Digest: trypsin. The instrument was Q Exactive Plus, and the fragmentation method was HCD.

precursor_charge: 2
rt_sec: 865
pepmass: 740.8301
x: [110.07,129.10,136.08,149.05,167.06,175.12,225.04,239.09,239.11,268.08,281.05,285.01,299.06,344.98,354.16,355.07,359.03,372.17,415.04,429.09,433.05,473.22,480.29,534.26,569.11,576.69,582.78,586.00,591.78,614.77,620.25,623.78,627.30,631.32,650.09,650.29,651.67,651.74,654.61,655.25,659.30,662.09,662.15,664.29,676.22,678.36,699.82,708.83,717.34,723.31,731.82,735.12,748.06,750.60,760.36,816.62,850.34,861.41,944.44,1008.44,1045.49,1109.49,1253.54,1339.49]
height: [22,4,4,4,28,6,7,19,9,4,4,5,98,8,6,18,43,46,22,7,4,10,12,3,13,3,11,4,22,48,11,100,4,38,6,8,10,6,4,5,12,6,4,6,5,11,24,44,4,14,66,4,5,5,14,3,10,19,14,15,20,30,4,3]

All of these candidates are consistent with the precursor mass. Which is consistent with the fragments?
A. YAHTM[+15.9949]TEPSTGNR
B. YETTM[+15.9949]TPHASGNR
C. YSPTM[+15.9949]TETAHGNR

Select A (YAHTM[+15.9949]TEPSTGNR).

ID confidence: near certain, 99%
Fragment assignments: 110.07 imm. H, 136.08 imm. Y, 175.12 y1, 239.11 int. HT, 354.16 b3-H2O, 372.17 b3, 473.22 b4, 534.26 y5, 591.78 y11-CH4SO++, 614.77 y11-H2O++, 620.25 b5, 623.78 y11++, 627.30 y12-CH4SO++, 631.32 y6, 650.29 y12-H2O++, 659.30 y12++, 708.83 precursor-CH4SO++, 731.82 precursor-H2O++, 760.36 y7, 850.34 b7, 861.41 y8, 944.44 y9-CH4SO, 1008.44 y9, 1045.49 y10-CH4SO, 1109.49 y10